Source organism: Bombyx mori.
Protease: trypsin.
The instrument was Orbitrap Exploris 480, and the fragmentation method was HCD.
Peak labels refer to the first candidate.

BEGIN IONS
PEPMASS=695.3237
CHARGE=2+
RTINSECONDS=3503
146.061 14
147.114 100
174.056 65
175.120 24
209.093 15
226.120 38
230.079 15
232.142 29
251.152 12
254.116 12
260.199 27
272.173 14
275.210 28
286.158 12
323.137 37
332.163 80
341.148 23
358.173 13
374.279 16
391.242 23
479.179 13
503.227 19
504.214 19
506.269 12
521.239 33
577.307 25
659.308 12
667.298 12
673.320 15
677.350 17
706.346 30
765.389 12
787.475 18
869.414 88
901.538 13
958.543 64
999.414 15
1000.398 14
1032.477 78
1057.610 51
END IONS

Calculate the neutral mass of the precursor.
Neutral mass: 1388.633 Da; formula: (m/z − 1.00728) × 2.

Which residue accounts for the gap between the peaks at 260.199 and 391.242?
That is a gap of 131.043, so it matches methionine (M) (residue mass 131.040).

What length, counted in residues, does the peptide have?
Peptide length = 11 residues.

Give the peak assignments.
ion	m/z
y1	147.114
y7	869.414
y8	1032.477
b4	521.239
y6	706.346
y2	260.199
y5	577.307
y3	391.242
b3-17	341.148
b4-17	504.214
b4-18	503.227
b8	999.414
b2	230.079
b3	358.173
YEAN(+0.98) internal	479.179
y4	506.269

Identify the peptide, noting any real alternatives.
DNKYYEAN(+0.98)MIK
Chance of being right: 99%

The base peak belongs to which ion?
m/z 147.114, ion y1, the last residue (K), charge 1+.